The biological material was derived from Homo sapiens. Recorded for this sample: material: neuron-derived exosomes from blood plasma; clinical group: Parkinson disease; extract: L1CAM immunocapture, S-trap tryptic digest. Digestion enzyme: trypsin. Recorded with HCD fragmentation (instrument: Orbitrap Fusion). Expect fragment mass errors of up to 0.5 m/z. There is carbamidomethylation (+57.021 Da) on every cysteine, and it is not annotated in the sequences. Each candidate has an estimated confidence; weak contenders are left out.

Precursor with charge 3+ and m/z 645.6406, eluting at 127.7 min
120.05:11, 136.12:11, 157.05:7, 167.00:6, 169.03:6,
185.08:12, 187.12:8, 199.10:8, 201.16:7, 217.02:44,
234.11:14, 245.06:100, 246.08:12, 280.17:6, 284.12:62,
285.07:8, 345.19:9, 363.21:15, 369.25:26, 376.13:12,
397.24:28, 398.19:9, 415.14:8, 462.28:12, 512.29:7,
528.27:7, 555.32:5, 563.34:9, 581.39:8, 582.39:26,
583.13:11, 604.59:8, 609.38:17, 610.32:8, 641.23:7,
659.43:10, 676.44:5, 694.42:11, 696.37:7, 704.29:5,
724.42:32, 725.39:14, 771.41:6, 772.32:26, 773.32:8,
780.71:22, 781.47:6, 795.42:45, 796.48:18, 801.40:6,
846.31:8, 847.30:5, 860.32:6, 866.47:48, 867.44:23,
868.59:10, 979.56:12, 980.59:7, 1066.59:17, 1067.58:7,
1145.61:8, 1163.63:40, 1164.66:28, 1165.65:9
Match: (pyro)-QGDGFRALAGLAFCDPEK
Assignment confidence: 0.60
Other possibilities: something else 0.40
Measured neutral mass: 1933.900 Da
Annotated peaks:
y3^2: 187.12
y6: 795.42
y7: 866.47
y8: 979.56
b2: 169.03
b3: 284.12
y4^2 or b5^2: 245.06
y13^2 or b14^2: 724.42
immonium F: 120.05
y6 M+1: 796.48
y7 M+1: 867.44
y8 M+1: 980.59